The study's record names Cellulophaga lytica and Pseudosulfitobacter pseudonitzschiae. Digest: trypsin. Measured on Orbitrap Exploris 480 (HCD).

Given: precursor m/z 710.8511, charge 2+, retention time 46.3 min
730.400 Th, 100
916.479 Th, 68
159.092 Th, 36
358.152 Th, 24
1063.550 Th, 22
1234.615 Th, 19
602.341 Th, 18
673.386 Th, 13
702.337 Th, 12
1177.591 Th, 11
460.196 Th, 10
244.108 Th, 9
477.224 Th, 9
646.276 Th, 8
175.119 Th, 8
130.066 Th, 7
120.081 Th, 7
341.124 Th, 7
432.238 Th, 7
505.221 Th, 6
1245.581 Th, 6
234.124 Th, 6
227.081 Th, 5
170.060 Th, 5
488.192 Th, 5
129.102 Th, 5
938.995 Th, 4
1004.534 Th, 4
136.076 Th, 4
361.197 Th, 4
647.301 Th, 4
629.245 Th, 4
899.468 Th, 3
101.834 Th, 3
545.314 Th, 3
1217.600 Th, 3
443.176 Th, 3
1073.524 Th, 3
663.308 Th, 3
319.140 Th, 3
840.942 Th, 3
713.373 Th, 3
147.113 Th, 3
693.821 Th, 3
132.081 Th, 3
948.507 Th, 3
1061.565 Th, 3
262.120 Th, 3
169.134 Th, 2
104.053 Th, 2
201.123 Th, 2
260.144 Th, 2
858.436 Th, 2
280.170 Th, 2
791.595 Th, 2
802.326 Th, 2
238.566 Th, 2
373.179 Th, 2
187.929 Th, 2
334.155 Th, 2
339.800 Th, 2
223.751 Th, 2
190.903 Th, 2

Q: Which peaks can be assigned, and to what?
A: 120.08 Imm-F | 159.09 Imm-W | 175.12 y1 | 234.12 int(NF-CO) | 244.11 b2 | 262.12 int(NF) | 319.14 int(GNF) | 334.16 int(FW) | 341.12 b3-NH3 | 358.15 b3 | 361.20 y2 | 432.24 y3 | 477.22 a4 | 488.19 b4-NH3 | 505.22 b4 | 602.34 y5 | 673.39 y6 | 702.34 p-NH3 2+ | 713.37 y7-NH3 | 730.40 y7 | 802.33 b7-NH3 | 916.48 y8 | 1063.55 y9 | 1177.59 y10 | 1234.62 y11

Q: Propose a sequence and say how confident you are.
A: WGNFWGAGLAWR
Confidence: 99%

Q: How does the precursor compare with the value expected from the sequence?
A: The mass error is +2.8 ppm, as the calculated m/z is 710.8491.